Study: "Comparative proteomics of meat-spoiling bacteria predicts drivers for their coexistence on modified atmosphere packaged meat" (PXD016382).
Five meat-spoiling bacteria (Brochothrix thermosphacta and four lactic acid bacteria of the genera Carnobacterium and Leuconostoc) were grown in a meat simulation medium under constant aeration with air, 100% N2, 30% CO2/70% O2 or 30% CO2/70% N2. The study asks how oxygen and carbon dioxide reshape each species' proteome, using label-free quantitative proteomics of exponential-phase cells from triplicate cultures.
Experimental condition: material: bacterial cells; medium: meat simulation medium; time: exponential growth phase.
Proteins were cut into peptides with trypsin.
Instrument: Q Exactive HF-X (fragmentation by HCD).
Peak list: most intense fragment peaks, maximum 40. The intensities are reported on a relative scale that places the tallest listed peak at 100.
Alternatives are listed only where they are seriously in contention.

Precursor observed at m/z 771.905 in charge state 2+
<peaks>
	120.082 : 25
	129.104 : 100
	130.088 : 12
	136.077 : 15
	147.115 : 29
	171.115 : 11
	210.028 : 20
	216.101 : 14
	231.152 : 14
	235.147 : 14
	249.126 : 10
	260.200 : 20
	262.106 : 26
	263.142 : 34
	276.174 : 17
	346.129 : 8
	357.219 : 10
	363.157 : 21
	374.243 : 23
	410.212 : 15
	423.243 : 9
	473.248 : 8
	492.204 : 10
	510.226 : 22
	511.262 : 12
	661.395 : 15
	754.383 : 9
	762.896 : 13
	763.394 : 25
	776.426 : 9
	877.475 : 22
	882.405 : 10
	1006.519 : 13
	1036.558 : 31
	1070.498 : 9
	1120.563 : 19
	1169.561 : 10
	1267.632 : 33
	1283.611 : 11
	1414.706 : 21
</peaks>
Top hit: KFFNETDSTVNLK [very high, 99%]
Modifications: none
Formula: C69H107N17O23
Calculated mass: 1541.7726 Da
Bonds covered: 11 of 12
Precursor neutral mass: 1541.795 Da
Residues the ladder does not order: S8-T9
Marked peaks:
<peaks>
	120.082 : 25 = Imm-F
	129.104 : 100 = y1-H2O+
	130.088 : 12 = y1-NH3+
	136.077 : 15 = n/a
	147.115 : 29 = y1+
	171.115 : 11 = n/a
	210.028 : 20 = n/a
	216.101 : 14 = n/a
	231.152 : 14 = n/a
	235.147 : 14 = n/a
	249.126 : 10 = n/a
	260.200 : 20 = y2+
	262.106 : 26 = n/a
	263.142 : 34 = n/a
	276.174 : 17 = b2+
	346.129 : 8 = int. ETD
	357.219 : 10 = y3-NH3+
	363.157 : 21 = n/a
	374.243 : 23 = y3+
	410.212 : 15 = n/a
	423.243 : 9 = b3+
	473.248 : 8 = n/a
	492.204 : 10 = n/a
	510.226 : 22 = n/a
	511.262 : 12 = n/a
	661.395 : 15 = y6+
	754.383 : 9 = n/a
	762.896 : 13 = parent-H2O++
	763.394 : 25 = parent-NH3++
	776.426 : 9 = y7+
	877.475 : 22 = y8+
	882.405 : 10 = b7+
	1006.519 : 13 = y9+
	1036.558 : 31 = n/a
	1070.498 : 9 = b9+
	1120.563 : 19 = y10+
	1169.561 : 10 = b10+
	1267.632 : 33 = y11+
	1283.611 : 11 = b11+
	1414.706 : 21 = y12+
</peaks>